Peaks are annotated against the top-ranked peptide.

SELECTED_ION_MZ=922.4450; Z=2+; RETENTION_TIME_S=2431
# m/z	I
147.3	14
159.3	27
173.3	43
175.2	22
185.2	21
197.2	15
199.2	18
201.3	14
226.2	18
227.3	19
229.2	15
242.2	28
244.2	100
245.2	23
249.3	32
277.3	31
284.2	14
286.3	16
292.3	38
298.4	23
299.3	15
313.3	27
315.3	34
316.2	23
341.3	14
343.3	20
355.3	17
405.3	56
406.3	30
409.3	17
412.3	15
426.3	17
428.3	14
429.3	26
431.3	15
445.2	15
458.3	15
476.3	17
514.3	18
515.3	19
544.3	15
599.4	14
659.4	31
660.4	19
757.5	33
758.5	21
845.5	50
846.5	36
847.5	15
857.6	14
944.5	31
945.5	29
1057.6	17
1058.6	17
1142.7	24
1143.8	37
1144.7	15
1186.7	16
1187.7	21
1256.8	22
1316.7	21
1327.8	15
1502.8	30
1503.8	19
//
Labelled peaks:
175.2 → y1 +R
458.3 → y4 +PGE
515.3 → y5 +G
659.4 → y7 +GS
845.5 → y9 +GE
944.5 → y10 +V
1057.6 → y11 +I
1186.7 → y12 +E
173.3 → b2 +TA
244.2 → b3 +A
343.3 → b4 +V
286.3 → y2-H2O
226.2 → b3-H2O
315.3 → a4
159.3 → immonium W
Best candidate: TAAVWEEIVGEGSGPGER, 99%
Formula: C79H122N22O29 | Error: +0.3 ppm | Share of listed intensity explained: 30% | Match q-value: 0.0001 | Observed mass: 1842.875 Da

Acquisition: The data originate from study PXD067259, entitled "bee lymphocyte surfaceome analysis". Sample species: Apis mellifera. Sample details: material: hemocytes; extract: cell-surface tryptic shaving peptides. Digestion: trypsin. The peptide ions were fragmented by HCD; the mass spectrometer was Orbitrap Exploris 240. Fragment m/z values are accurate only to about 0.5.